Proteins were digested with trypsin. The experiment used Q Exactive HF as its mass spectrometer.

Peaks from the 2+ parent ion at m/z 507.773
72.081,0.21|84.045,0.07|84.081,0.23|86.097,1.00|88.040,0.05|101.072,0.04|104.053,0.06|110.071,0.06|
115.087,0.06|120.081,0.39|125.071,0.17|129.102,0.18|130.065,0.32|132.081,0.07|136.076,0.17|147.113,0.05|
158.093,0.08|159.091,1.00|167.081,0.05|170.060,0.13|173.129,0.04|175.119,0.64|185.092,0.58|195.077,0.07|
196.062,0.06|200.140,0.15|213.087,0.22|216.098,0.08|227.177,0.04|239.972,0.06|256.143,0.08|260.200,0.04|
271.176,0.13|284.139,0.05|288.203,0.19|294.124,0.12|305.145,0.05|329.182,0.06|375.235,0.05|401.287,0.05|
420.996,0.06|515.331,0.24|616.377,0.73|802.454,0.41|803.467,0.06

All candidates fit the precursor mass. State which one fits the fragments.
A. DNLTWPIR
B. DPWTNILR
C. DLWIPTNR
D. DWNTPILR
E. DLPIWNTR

B, which is DPWTNILR. Ion matches (b and y): 2 for A, 7 for B, 1 for C, 3 for D and 1 for E.

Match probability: 0.99
Marked peaks: 175.119 -> y1+, 288.203 -> y2+, 401.287 -> y3+, 515.331 -> y4+, 616.377 -> y5+, 802.454 -> y6+, 213.087 -> b2+, 158.093 -> y1-NH3+, 271.176 -> y2-NH3+, 195.077 -> b2-H2O+, 88.040 -> a1+, 185.092 -> a2+, 216.098 -> int. TN, 227.177 -> int. IL, 256.143 -> int. PW-CO, 284.139 -> int. PW, 329.182 -> int. TNI, 86.097 -> immonium L/I, 159.091 -> immonium W